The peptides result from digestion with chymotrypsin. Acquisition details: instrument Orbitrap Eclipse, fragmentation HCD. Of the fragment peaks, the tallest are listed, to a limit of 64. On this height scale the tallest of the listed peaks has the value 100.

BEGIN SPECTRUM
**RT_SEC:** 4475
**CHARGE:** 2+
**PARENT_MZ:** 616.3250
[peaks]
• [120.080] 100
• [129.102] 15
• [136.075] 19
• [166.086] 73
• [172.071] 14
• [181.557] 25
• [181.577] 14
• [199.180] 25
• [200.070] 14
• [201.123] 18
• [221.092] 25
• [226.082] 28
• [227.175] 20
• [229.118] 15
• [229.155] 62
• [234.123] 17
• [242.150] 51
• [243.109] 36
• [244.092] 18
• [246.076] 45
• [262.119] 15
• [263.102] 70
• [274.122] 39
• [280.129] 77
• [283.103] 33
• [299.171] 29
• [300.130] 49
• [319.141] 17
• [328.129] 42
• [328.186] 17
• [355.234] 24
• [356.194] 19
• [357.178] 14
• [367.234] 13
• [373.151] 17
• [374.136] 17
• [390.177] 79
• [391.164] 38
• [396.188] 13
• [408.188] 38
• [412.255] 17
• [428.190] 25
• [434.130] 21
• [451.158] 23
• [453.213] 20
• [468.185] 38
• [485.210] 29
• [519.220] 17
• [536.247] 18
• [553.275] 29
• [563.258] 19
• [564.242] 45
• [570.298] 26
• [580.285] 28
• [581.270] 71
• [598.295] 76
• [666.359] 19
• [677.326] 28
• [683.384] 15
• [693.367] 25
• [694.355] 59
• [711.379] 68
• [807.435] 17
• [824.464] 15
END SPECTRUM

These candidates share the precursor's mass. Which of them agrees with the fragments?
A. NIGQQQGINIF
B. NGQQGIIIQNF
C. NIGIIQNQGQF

Best fit: B
Matched b and y ion counts: 1 for A, 10 for B and 1 for C.

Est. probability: 99%
Peak identities: 166.086 y1; 280.129 y2; 408.188 y3; 172.071 b2; 300.130 b3; 428.190 b4; 485.210 b5; 598.295 b6; 711.379 b7; 824.464 b8; 262.119 y2-H2O; 263.102 y2-NH3; 390.177 y3-H2O; 391.164 y3-NH3; 283.103 b3-NH3; 468.185 b5-NH3; 580.285 b6-H2O; 581.270 b6-NH3; 693.367 b7-H2O; 694.355 b7-NH3; 807.435 b8-NH3; 570.298 a6; 683.384 a7; 199.180 internal II-CO; 227.175 internal II; 242.150 internal IQ; 243.109 internal QN; 299.171 internal QGI; 355.234 internal IIQ; 356.194 internal IQN; 412.255 internal QGII; 120.080 immonium F